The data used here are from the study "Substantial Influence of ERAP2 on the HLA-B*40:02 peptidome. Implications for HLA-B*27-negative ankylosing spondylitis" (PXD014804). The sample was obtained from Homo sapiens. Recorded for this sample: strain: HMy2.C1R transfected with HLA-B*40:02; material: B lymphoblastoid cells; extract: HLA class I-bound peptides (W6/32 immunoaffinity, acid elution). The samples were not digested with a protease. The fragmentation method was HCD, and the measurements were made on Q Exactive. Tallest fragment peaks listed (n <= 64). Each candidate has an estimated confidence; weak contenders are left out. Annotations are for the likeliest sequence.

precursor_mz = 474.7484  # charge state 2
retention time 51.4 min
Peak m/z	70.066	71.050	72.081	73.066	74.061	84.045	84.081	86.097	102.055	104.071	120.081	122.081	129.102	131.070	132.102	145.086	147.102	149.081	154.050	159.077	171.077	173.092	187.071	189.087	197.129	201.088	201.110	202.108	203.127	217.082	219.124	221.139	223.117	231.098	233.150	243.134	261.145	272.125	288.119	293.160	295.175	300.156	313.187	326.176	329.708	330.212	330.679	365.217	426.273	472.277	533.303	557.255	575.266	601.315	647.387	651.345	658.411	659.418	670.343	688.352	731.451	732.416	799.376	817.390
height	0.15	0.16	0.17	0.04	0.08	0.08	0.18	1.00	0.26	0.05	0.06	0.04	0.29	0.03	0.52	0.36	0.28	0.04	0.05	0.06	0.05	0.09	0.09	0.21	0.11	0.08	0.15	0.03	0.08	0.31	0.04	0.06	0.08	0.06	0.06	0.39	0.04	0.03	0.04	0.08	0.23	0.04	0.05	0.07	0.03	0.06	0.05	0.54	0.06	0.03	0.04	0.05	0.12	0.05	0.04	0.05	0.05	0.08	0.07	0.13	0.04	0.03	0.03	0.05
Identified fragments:
| m/z | ion |
|---|---|
| 132.102 | y1 +I |
| 261.145 | y2 +E |
| 231.098 | b2 +TE |
| 472.277 | b4 +KI |
| 601.315 | b5 +E |
| 688.352 | b6 +S |
| 817.390 | b7 +E |
| 243.134 | y2-H2O |
| 670.343 | b6-H2O |
| 799.376 | b7-H2O |
| 74.061 | a1 |
| 84.045 | Imm-E-H2O |
| 84.081 | Imm-K-NH3 |
| 86.097 | Imm-L/I |
| 102.055 | Imm-E |
Interpretation: TEKIESEI (90%)
Modifications: none
Molecular formula: C40H69N9O17
Matched intensity: 37%
Bonds covered: 5 of 7
Protein: Leucine-rich repeat-containing protein 63 (LRRC63, Q05C16)
Position in protein: 282-289
Taxon: Homo sapiens